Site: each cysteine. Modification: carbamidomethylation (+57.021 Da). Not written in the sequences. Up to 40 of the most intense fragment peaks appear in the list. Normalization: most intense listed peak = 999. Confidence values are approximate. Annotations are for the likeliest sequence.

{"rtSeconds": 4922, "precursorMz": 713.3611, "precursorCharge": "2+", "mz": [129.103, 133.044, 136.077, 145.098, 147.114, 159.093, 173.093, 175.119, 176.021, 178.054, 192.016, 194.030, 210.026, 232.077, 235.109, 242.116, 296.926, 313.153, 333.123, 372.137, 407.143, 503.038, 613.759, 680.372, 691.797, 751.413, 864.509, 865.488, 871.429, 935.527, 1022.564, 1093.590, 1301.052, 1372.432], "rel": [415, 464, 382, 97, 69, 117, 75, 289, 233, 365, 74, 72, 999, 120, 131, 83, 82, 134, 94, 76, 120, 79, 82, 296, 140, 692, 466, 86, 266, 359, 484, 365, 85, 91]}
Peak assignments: y1 (175.119), y6 (680.372), y7 (751.413), y8 (864.509), y9 (935.527), y10 (1022.564), y11 (1093.590), b2 (173.093), b3 (333.123), a2 (145.098), internal-AC (232.077), imm C(cam) (133.044), imm Y (136.077)
Peptide: TACASALAASYLAR
Posterior probability: 0.99
Monoisotopic mass: 1424.7082 Da
Share of listed intensity explained: 52%
Bonds covered: 8 of 13
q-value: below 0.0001
Precursor neutral mass: 1424.708 Da
Order taken from the database: T1-A2, A9-A13

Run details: Peptides were produced with trypsin as the protease. Analysis was carried out on Q Exactive.